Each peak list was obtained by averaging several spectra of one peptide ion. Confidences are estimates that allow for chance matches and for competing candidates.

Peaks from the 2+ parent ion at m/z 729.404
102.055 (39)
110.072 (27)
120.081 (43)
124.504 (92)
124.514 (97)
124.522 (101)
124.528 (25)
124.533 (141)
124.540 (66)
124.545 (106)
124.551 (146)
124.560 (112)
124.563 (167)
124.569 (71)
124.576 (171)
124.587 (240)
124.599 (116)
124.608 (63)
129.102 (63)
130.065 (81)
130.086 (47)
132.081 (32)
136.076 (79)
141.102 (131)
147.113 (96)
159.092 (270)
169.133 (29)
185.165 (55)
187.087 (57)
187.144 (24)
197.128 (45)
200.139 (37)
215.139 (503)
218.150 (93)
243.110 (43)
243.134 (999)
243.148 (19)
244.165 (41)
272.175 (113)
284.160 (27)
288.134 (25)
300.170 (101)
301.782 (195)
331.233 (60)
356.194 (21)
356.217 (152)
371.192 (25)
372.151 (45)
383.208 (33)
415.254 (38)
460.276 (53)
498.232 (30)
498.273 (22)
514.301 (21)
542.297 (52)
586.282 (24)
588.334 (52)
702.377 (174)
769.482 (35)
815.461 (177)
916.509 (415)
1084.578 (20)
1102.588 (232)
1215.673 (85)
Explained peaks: {"imm E": 102.055, "y1-H2O": 129.102, "y1-NH3": 130.086, "y1": 147.113, "imm W": 159.092, "y2-H2O": 200.139, "a2": 215.139, "y2": 218.150, "internal NQ": 243.110, "b2": 243.134, "internal LW-CO": 272.175, "internal WT": 288.134, "internal LW": 300.170, "y3": 331.233, "internal LNQ": 356.194, "b3": 356.217, "internal QEL": 371.192, "internal NQE": 372.151, "y4": 460.276, "a4": 514.301, "b4": 542.297, "y5": 588.334, "y6": 702.377, "y7": 815.461, "y8": 916.509, "y9-H2O": 1084.578, "y9": 1102.588, "y10": 1215.673}
Rank 1: LELWTLNQELAK, 99%
Modified residues: none
Elemental formula: C67H108N16O20
Calculated mass: 1456.7926 Da
Share of listed intensity explained: 59%
Backbone bonds with an ion: 10 of 11
Protein's organism: Escherichia coli

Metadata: Taxon: Escherichia coli. Dissociation method: HCD.